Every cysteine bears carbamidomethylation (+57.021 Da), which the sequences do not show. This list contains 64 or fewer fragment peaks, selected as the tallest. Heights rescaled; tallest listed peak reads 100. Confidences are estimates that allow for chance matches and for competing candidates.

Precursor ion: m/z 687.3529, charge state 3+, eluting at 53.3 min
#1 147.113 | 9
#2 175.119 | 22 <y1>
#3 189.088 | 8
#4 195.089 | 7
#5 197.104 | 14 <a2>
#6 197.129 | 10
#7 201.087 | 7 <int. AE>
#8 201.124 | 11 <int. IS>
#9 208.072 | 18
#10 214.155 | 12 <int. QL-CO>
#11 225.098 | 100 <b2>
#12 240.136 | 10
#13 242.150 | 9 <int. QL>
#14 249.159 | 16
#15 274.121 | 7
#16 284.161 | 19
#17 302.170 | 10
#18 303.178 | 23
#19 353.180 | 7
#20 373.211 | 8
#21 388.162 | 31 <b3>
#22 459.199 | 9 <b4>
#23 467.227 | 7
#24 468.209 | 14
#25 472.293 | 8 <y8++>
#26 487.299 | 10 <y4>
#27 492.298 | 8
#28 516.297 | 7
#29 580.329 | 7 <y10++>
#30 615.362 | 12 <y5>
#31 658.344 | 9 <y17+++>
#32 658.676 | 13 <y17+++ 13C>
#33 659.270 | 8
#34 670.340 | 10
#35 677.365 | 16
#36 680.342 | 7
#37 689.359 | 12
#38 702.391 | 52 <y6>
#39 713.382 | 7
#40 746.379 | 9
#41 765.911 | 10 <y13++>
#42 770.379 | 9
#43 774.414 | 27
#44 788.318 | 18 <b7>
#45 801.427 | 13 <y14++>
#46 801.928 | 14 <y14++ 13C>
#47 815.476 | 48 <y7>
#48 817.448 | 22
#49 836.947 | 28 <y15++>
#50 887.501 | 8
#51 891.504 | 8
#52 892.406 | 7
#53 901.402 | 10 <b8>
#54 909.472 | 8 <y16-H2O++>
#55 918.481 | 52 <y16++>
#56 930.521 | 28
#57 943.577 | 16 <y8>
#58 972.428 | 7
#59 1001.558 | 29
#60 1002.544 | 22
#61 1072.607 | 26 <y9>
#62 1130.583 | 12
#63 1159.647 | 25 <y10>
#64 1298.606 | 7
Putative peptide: SHYAAEEISEKLSQLQAR, probability 0.99
Elemental formula: C88H142N26O31; Calculated mass: 2059.0334 Da; Share of listed intensity explained: 57%; Bond coverage: 14 of 17; Protein: Spectrin beta chain, non-erythrocytic 2 (SPTBN2, O15020); Location: 1977-1994; Species: Homo sapiens; Stretches of unproven order: L15-A17

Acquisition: Organisms in this study: Homo sapiens and Mus musculus. Experimental condition: strain: hiPSC-derived induced neurons; material: induced neurons; time: 3 weeks; extract: postsynaptic density fraction. Digested with trypsin. Fragmentation was carried out by HCD, with Q Exactive as the instrument.